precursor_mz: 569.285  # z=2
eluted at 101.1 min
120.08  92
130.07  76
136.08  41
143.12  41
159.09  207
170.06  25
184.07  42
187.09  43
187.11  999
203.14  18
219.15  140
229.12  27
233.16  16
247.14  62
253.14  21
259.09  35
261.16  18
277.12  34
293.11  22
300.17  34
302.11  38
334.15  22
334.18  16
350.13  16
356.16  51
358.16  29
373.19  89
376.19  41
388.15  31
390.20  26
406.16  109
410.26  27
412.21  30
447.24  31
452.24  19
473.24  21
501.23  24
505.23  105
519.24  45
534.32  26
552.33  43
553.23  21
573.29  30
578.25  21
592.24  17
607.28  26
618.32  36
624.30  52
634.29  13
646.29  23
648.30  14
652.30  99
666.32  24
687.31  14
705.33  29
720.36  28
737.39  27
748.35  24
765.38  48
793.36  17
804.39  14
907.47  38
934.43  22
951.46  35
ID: FVEEFIWPA, 99%
Molecular formula: C58H76N10O14
Intensity explained: 70%
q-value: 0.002
Protein: Argininosuccinate synthase (ASS1, P00966)
Residues: 68-76
Measured neutral mass: 1136.555 Da
Order taken from the database: F1-V2, P8-A9
Assigned peaks: y2 at 187.11, W immonium at 159.09, a2 at 219.15, internal EEF at 406.16, b4 at 505.23, b5 at 652.30, F immonium at 120.08, y3 at 373.19, b2 at 247.14, a5 at 624.30, b6 at 765.38, internal EEFI at 519.24, b3 at 376.19, internal EE at 259.09, b7 at 951.46, internal EF at 277.12, internal IW at 300.17, internal FIW at 447.24, internal EEF-H2O at 388.15, internal VEE at 358.16, a6 at 737.39, internal VE at 229.12, internal EFI at 390.20, internal FI at 261.16, internal FI-CO at 233.16, b5-H2O at 634.29

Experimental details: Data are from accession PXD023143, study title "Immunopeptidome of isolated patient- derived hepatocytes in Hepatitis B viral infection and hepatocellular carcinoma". Species sampled: Homo sapiens. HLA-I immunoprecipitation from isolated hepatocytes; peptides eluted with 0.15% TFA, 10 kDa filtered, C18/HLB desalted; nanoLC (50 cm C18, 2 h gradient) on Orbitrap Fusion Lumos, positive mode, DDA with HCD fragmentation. There was no protease digestion in this experiment. Measured on Orbitrap Fusion Lumos (HCD).